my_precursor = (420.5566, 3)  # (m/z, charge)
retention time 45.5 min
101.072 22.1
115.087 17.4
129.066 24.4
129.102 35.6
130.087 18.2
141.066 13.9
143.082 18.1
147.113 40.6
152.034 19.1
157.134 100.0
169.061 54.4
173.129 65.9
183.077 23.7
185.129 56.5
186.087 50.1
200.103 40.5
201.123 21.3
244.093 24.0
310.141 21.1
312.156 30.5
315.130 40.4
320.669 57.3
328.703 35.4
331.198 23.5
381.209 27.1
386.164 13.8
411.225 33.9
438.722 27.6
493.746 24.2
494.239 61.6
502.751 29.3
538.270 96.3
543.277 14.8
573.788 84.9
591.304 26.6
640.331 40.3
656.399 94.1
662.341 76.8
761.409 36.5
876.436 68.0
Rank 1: LAAQDVAQRC[+57.0215]K
Est. probability: 0.99
Modifications: carbamidomethylation on C10
Molecular formula: C51H90N18O17S
Calculated mass: 1258.6452 Da
Bonds covered: 8 of 10
Protein match: Small ribosomal subunit protein uS11 (RPS14, P62263)
Taxon: Homo sapiens
Precursor neutral mass: 1258.648 Da
Stretches of unproven order: Q8-C10
Peak annotations: 101.07 Q immonium; 115.09 internal AA-CO; 129.10 y1-H2O; 130.09 y1-NH3; 143.08 internal AA; 147.11 y1; 157.13 a2; 185.13 b2; 200.10 internal AQ; 244.09 internal QD; 315.13 internal AQD; 381.21 y6(2+); 438.72 y7(2+); 493.75 y8-H2O(2+); 494.24 y8-NH3(2+); 502.75 y8(2+); 538.27 y9(2+); 573.79 y10(2+); 591.30 y4; 662.34 y5; 761.41 y6; 876.44 y7

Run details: Sample species: Homo sapiens. Peptide fragmentation: HCD.